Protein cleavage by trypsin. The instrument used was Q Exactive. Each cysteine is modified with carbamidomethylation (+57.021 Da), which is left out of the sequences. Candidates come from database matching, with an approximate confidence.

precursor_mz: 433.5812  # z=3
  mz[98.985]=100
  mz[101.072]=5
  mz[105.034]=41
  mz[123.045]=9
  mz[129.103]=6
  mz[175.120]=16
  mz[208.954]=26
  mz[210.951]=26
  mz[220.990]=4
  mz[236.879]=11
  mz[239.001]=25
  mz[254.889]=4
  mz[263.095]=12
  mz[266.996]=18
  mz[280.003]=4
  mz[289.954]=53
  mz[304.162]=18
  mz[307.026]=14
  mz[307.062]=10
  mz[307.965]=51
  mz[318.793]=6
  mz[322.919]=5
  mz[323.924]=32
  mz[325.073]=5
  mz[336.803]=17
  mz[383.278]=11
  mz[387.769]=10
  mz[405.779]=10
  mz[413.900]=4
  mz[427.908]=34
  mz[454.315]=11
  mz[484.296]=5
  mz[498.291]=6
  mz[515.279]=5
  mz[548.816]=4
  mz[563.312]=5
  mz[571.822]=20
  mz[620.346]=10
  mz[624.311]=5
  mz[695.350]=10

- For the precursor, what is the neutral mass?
  Evaluating 3 × (m/z − 1.00728) gives 1297.722 Da.

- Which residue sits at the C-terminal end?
  R, that is, arginine.

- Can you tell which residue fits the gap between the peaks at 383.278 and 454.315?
  The match is alanine (A): gap 71.037, residue mass 71.037.

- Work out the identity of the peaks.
  175.12 is y1 +R, 304.16 is y2 +E, 515.28 is y8²⁺, 571.82 is y9²⁺ +L, 383.28 is b3 +RLL, 454.32 is b4 +A, 498.29 is b8²⁺, 563.31 is y9-NH3²⁺, 427.91 is p-NH3³⁺, 101.07 is Imm-Q

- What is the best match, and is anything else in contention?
  1. RLLAQQREER [very strong]